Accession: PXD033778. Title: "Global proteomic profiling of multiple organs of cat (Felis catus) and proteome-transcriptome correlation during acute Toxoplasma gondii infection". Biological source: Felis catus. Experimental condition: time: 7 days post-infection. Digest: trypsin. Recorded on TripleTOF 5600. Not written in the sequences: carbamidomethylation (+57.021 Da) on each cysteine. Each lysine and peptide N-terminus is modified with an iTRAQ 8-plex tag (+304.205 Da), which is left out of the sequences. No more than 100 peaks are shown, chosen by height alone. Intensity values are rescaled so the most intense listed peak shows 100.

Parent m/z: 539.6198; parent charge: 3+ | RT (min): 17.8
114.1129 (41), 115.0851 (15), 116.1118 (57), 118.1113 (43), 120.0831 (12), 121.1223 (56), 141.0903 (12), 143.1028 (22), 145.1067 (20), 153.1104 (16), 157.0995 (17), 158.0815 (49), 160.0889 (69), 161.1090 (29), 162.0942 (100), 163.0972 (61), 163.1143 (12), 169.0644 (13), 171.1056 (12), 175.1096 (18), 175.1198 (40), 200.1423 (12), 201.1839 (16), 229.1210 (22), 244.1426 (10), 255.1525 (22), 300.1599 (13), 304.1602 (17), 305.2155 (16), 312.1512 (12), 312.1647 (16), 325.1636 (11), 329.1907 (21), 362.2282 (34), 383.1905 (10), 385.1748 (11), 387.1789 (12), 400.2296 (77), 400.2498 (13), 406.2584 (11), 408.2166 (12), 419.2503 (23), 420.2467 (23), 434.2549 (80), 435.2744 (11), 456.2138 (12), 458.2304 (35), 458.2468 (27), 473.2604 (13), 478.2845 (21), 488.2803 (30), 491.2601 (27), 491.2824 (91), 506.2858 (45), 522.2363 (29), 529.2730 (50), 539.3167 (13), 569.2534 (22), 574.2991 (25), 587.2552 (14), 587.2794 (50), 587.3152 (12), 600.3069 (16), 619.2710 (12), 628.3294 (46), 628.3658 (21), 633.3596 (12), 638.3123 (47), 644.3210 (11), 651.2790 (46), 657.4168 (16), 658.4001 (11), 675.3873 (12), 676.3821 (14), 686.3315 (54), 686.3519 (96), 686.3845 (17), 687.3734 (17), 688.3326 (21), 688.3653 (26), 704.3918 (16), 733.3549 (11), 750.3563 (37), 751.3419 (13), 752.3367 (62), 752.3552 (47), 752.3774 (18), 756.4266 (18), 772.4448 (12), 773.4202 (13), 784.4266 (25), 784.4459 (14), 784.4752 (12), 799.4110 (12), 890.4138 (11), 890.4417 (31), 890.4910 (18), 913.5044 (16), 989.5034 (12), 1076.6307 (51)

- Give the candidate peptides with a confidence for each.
  GGSPTEGVVEAGPR (confidence 0.99)

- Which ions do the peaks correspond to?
  175.1198 y(1), 329.1907 y(3), 400.2296 y(4), 529.2730 y(5), 628.3294 y(6), 784.4266 y(8), 362.2282 b(1), 419.2503 b(2), 506.2858 b(3), 704.3918 b(5), 890.4417 b(7), 989.5034 b(8), 312.1647 y(3)-17, 488.2803 b(3)-18, 686.3845 b(5)-18, 478.2845 a(3), 114.1129 reporter ion, 116.1118 reporter ion, 118.1113 reporter ion, 121.1223 reporter ion

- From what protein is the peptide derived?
  LRR binding FLII interacting protein 1 (LRRFIP1, A0ABI7WZS2), residues 695 to 708.

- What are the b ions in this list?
  b1, b2, b3, b5, b7 and b8.

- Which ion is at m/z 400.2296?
  What appears at m/z 400.2296 is y(4), namely the last 4 residues (AGPR), charge 1+.